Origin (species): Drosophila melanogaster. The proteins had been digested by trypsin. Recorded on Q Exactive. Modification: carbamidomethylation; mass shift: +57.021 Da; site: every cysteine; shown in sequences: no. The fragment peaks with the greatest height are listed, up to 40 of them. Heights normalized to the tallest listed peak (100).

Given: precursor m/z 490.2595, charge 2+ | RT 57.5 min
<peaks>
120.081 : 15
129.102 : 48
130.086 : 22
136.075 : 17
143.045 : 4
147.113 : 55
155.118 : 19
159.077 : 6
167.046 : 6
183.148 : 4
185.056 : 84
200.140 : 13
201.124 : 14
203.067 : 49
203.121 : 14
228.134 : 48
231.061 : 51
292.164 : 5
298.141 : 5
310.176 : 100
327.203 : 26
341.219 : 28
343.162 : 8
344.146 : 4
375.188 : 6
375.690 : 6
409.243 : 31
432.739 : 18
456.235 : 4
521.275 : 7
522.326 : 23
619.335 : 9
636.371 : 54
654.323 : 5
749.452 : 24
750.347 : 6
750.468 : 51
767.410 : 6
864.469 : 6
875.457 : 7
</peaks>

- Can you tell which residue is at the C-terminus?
  K, lysine.

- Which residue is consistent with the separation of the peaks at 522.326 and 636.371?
  Measured gap 114.045 versus residue mass 114.043: a match to asparagine (N).

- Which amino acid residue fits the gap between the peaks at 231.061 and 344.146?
  Here the gap is 113.085, a match for leucine or isoleucine (L/I) with its residue mass of 113.084.

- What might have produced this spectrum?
  DDLNLVYK - 0.99

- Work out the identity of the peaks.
  129.10 = y1-H2O+, 130.09 = y1-NH3+, 136.08 = imm(Y), 147.11 = y1+, 200.14 = LN-CO internal, 203.07 = a2+, 228.13 = LN internal, 231.06 = b2+, 292.16 = y2-H2O+, 310.18 = y2+, 327.20 = NLV internal, 341.22 = LNL internal, 343.16 = DLN internal, 344.15 = b3+, 409.24 = y3+, 432.74 = y7++, 522.33 = y4+, 619.34 = y5-NH3+, 636.37 = y5+, 749.45 = y6+, 864.47 = y7+

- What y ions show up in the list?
  y1, y2, y3, y4, y5, y6 and y7.

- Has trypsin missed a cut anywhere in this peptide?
  None were missed.